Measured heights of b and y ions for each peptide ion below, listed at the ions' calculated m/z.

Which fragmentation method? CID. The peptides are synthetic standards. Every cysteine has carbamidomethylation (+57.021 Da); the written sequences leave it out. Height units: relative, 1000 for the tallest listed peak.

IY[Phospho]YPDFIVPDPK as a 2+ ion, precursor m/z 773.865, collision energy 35
244.166;250 <y2> | 357.121;510 <b2> | 359.193;20 <y3> | 456.245;420 <y4> | 514.277;30 <y9 2+> |
520.184;510 <b3> | 555.314;400 <y5> | 595.808;90 <y10 2+> | 617.237;20 <b4> | 668.398;160 <y6> |
717.323;30 <y11 2+> | 732.264;120 <b5> | 815.466;120 <y7> | 879.332;170 <b6> | 930.493;90 <y8> |
992.417;350 <b7> | 1027.546;1000 <y9> | 1091.485;640 <b8> | 1188.538;10 <b9> | 1190.609;600 <y10> |
1303.565;280 <b10> | 1400.617;10 <b11> | 1433.639;50 <y11>

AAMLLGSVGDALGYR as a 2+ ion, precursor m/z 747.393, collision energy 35
274.122;60 <b3> | 338.182;110 <y2> | 387.206;150 <b4> | 395.204;430 <y3> | 425.725;20 <y8 2+> |
497.751;30 <y10 2+> | 500.290;290 <b5> | 508.288;180 <y4> | 554.293;20 <y11 2+> | 557.312;140 <b6> |
579.325;530 <y5> | 610.835;50 <y12 2+> | 644.344;120 <b7> | 676.356;60 <y13 2+> | 694.352;330 <y6> |
711.874;10 <y14 2+> | 751.373;280 <y7> | 800.433;110 <b9> | 850.442;250 <y8> | 915.460;80 <b10> |
937.474;270 <y9> | 986.498;110 <b11> | 994.495;1000 <y10> | 1099.582;270 <b12> | 1107.579;250 <y11> |
1156.603;80 <b13> | 1220.663;30 <y12> | 1319.666;90 <b14>